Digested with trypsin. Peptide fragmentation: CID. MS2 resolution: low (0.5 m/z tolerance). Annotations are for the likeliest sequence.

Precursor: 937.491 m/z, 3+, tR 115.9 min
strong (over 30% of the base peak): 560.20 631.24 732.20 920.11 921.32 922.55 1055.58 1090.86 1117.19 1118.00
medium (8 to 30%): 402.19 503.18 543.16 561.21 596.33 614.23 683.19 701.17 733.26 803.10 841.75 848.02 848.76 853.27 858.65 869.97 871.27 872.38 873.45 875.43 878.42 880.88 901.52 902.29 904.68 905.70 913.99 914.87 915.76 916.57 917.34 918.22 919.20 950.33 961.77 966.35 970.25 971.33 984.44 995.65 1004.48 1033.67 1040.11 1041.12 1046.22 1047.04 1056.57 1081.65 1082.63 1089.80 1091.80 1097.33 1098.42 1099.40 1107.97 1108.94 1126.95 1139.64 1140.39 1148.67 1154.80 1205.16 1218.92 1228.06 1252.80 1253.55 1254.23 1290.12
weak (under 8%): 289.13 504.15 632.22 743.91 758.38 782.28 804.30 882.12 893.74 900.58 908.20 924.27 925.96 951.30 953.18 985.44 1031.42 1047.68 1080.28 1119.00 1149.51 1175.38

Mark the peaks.
560.20  y5
1117.19  b23-H2O 2+
732.20  y7
1090.86  b22 2+
631.24  y6
1055.58  b12 or y20 2+
871.27  b10
561.21  y5 M+1
913.99  y17 2+
503.18  y4
1040.11  b21 2+
701.17  b8
733.26  y7 M+1
984.44  b11
1097.33  y10
1004.48  b20 2+
683.19  b8-H2O
950.33  y9
878.42  y16 2+
614.23  b7
1205.16  b25 2+
1148.67  y22 2+
596.33  b7-H2O
402.19  y3
1154.80  b24 2+
543.16  y5-NH3
632.22  y6 M+1
504.15  y4 M+1
289.13  y2
985.44  b11 M+1
758.38  b9
951.30  y9 M+1

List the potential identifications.
1. ITAASAVSGIIADLDTTIM(ox)FATAGTLNR (99%)

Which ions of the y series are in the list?
y2, y3, y4, y5, y6, y7, y9, y10, y16, y17 and y22.

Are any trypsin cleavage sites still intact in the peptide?
Count: 0.